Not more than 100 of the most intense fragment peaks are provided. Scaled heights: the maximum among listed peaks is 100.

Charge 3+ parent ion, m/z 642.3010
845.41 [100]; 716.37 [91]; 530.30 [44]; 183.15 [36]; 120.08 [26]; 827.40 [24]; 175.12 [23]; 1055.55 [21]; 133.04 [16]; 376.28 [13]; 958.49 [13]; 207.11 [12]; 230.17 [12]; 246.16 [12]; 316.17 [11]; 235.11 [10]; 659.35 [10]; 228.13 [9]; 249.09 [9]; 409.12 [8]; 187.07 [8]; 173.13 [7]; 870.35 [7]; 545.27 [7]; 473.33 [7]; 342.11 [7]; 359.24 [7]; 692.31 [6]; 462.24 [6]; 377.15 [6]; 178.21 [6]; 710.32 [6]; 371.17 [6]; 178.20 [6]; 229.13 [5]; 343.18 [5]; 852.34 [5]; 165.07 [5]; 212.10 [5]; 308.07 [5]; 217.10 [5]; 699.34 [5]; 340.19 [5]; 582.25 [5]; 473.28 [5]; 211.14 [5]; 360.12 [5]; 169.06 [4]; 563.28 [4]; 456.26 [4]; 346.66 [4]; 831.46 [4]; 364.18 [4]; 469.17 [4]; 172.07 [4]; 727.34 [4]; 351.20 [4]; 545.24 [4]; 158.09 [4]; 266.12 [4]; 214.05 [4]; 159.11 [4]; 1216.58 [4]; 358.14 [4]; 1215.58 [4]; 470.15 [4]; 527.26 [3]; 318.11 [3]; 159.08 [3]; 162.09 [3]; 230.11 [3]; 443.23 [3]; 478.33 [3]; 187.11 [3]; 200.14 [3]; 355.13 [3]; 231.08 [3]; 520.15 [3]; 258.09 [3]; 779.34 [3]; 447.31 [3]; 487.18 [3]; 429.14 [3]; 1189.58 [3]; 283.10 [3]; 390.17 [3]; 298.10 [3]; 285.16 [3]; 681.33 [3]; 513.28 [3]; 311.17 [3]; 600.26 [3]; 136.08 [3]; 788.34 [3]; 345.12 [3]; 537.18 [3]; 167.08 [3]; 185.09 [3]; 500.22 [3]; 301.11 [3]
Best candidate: FSVQTM(ox)C(cam)PIEGEGNIAR - 0.99
Calculated mass: 1923.8819 Da | Mass error: -0.4 ppm | Share of listed intensity explained: 78% | Cleavages seen: 14 of 16 | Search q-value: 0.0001 | Protein match: Aminoacyl tRNA synthase complex-interacting multifunctional protein 2 (Aimp2, Q8R010) | Organism: Mus musculus | Observed mass: 1923.881 Da | Residues whose order the peaks leave open: F1-S2, V3-Q4
Fragment ions: 175.12 -> y1 +R | 246.16 -> y2 +A | 359.24 -> y3 +I | 473.28 -> y4 +N | 530.30 -> y5 +G | 659.35 -> y6 +E | 716.37 -> y7 +G | 845.41 -> y8 +E | 958.49 -> y9 +I | 1055.55 -> y10 +P | 1215.58 -> y11 +C(cam) | 235.11 -> b2 +FS | 462.24 -> b4 +VQ | 563.28 -> b5 +T | 710.32 -> b6 +M(ox) | 870.35 -> b7 +C(cam) | 158.09 -> y1-NH3 | 229.13 -> y2-NH3 | 456.26 -> y4-NH3 | 513.28 -> y5-NH3 | 699.34 -> y7-NH3 | 827.40 -> y8-H2O | 217.10 -> b2-H2O | 316.17 -> b3-H2O | 545.27 -> b5-H2O | 692.31 -> b6-H2O | 852.34 -> b7-H2O | 207.11 -> a2 | 159.08 -> internal-EG-CO | 159.11 -> internal-SV-CO | 169.06 -> internal-EG-H2O | 172.07 -> internal-GN | 183.15 -> internal-PI-CO | 187.07 -> internal-EG | 187.11 -> internal-SV | 200.14 -> internal-VQ-CO | 211.14 -> internal-PI | 212.10 -> internal-QT-H2O | 228.13 -> internal-VQ | 230.11 -> internal-QT | 231.08 -> internal-TM(ox)-H2O | 249.09 -> internal-TM(ox) | 258.09 -> internal-C(cam)P | 283.10 -> internal-EGN-H2O | 285.16 -> internal-GNI | 301.11 -> internal-EGN | 308.07 -> internal-M(ox)C(cam) | 340.19 -> internal-PIE | 358.14 -> internal-GEGN | 371.17 -> internal-C(cam)PI | 377.15 -> internal-QTM(ox) | 409.12 -> internal-TM(ox)C(cam) | 500.22 -> internal-C(cam)PIE | 537.18 -> internal-QTM(ox)C(cam) | 120.08 -> imm. F | 133.04 -> imm. C(cam) | 1216.58 -> y11 13C

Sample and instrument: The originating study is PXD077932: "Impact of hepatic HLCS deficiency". Source species: Mus musculus. Sample conditions: run type: fraction series; material: liver; genotype: Hlcs floxed; time: 24 h fasted; tmt mix: eGFP-injected control and iCre-injected Hlcs liver knockout; fraction: 1. Digested with trypsin. The instrument in this experiment was Orbitrap Fusion Lumos; ions were fragmented by HCD.